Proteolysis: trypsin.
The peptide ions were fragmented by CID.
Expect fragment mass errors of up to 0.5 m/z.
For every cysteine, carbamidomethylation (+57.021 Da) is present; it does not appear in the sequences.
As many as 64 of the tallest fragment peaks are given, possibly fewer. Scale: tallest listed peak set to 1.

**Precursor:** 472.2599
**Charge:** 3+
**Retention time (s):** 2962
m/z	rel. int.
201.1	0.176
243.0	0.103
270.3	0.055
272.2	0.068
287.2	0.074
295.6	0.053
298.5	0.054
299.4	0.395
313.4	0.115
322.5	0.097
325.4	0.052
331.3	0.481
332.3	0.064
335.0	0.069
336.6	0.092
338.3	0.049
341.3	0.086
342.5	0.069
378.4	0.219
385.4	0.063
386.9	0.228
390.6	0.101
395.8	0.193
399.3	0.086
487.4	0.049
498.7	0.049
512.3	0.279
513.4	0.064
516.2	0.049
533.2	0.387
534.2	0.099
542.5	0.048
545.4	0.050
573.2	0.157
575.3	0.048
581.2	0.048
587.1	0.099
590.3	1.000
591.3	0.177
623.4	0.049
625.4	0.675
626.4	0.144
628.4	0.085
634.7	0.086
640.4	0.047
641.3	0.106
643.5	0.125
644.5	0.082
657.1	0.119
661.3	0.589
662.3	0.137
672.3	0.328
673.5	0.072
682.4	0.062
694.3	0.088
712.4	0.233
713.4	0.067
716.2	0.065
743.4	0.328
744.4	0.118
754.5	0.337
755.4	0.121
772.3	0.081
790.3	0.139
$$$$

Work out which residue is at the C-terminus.
Lysine, i.e. K.

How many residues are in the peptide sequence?
A total of 13 residues.

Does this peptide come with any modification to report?
Nope.

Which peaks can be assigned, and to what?
295.6 y6^2+; 313.4 b5^2+; 331.3 y7^2+; 395.8 y8^2+; 399.3 b3; 512.3 b4; 513.4 b4 M+1; 516.2 y5-NH3; 533.2 y5; 534.2 y5 M+1; 542.5 b10^2+; 573.2 y11^2+ or y6-NH3; 590.3 y6; 591.3 y6 M+1; 625.4 b5; 626.4 b5 M+1; 661.3 y7; 662.3 y7 M+1; 754.5 b6; 755.4 b6 M+1; 772.3 y8-H2O; 790.3 y8

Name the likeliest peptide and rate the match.
1) LRELIEAGNSNAK (prob. 0.99)

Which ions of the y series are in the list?
y5, y6, y7 and y8.

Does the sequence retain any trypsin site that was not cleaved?
1 missed: after R2.